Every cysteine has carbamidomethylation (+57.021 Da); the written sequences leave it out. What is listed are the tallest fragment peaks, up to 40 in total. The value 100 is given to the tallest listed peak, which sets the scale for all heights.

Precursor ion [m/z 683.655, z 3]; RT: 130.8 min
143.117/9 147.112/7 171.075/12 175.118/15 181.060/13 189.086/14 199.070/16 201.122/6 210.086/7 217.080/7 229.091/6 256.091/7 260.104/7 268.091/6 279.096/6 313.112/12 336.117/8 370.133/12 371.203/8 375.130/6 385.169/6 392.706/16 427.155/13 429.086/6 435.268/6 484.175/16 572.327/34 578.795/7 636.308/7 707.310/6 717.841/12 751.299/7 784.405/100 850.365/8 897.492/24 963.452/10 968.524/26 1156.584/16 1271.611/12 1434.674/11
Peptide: ESGGGGGIYDGMALPDHFLR
Chance of being right: 99%
Modified residues: none | Formula: C89H133N25O29S | Calculated monoisotopic mass: 2047.9422 Da | Source protein: Desmoglein-2-like (LOC115592030, A0A671UXE2) | Protein positions: 748-767 | Observed mass: 2047.943 Da | Order not shown by the fragments: E1-S2, G3-I8, G11-M12, P15-D16, F18-L19
Identified fragments:
y1: 175.12
a2: 189.09
b2-H2O: 199.07
b2: 217.08
internal-GGGG: 229.09
b3-H2O: 256.09
internal-GMA: 260.10
internal-YD: 279.10
b4-H2O: 313.11
internal-YDG: 336.12
b5-H2O: 370.13
internal-DGMA: 375.13
y6(2+): 392.71
b6-H2O: 427.16
y3: 435.27
b7-H2O: 484.18
y4: 572.33
y10(2+): 578.80
y11(2+): 636.31
y12(2+): 717.84
y6: 784.41
y7: 897.49
y8: 968.52
y10: 1156.58
y11: 1271.61
y12: 1434.67

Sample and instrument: organism=Sparus aurata. Conditions of this sample: material: skin mucus; treatment: repeated net-handling. For digestion, trypsin was used. Which instrument? Q Exactive.